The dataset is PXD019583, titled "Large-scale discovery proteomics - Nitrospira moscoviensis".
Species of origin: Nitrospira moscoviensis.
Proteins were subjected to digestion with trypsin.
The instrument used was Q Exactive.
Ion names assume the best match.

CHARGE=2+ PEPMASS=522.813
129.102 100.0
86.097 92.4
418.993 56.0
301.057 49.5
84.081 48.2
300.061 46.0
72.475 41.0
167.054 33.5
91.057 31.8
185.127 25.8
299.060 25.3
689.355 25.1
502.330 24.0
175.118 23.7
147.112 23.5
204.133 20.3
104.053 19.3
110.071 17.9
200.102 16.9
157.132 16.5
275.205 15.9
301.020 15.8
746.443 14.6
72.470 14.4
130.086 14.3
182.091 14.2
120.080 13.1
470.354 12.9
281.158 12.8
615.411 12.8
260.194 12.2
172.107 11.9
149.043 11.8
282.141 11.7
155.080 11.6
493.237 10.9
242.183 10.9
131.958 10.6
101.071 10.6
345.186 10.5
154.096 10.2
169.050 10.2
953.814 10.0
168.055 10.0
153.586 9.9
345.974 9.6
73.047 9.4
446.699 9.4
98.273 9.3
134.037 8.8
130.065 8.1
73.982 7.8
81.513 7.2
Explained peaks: 84.081 [imm. K-NH3] | 86.097 [imm. L/I] | 101.071 [a1+] | 104.053 [imm. M] | 129.102 [y1-H2O+] | 130.086 [y1-NH3+] | 147.112 [y1+] | 172.107 [a2+] | 182.091 [b2-H2O+] | 200.102 [b2+] | 275.205 [y2+] | 281.158 [b3-H2O+] | 282.141 [b3-NH3+] | 502.330 [y5+] | 615.411 [y6+] | 746.443 [y7+]
Top candidate: QAVMLGGIKK - 99%
Share of listed intensity explained: 40% | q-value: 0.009 | From protein: UDP-2,3-diacylglucosamine pyrophosphatase (NITMOv2_3535, A0A0K2GH48) | Precursor neutral mass: 1043.611 Da | Stretches of unproven order: Q1-A2, G6-I8